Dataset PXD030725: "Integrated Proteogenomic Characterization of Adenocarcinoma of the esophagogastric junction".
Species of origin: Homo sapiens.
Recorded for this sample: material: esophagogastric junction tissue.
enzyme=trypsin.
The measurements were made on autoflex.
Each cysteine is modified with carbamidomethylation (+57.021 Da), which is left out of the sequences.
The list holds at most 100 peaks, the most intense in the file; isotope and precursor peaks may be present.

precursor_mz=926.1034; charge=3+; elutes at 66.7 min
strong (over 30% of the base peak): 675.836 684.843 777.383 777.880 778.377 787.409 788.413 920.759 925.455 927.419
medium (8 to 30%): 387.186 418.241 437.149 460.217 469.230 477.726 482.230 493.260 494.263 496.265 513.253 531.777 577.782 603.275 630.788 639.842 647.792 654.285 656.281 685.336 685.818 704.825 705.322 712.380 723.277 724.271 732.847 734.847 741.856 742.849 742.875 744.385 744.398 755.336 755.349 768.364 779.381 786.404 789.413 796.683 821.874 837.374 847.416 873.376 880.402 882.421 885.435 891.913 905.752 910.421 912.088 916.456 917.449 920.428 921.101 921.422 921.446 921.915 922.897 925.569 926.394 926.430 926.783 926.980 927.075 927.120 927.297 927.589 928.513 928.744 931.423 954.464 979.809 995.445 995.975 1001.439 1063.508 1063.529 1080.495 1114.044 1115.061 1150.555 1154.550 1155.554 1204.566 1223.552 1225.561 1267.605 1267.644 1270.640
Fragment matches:
- y7+, 787.409
- y8+, 916.456
- y9+, 1063.529
- y10+, 1223.552
- y11++, 647.792
- y12++, 704.825
- y13++, 755.349
- b6+, 768.364
- b8+, 954.464
- b9++, 513.253
- b10+, 1154.550
- b10++, 577.782
- b11+, 1267.644
- b12++, 684.843
- b13++, 741.856
- b14++, 777.383
- b17++, 995.445
- y10-H2O++, 603.275
- y18-H2O++, 995.975
- b7-H2O+, 837.374
- b8-NH3++, 469.230
- b12-H2O++, 675.836
- b13-H2O++, 732.847
- precursor-NH3+++, 920.428
- internal SVAE, 387.186
- internal CFE, 437.149
- b14++ M+1, 777.880
- b14++ M+2, 778.377
- y7+ M+1, 788.413
- y7+ M+2, 789.413
- b10+ M+1, 1155.554
Possible identities: {"(+26.02)-AYHEQLSVAEITNACFEPANQMVK": "25%"}
Observed mass: 2775.288 Da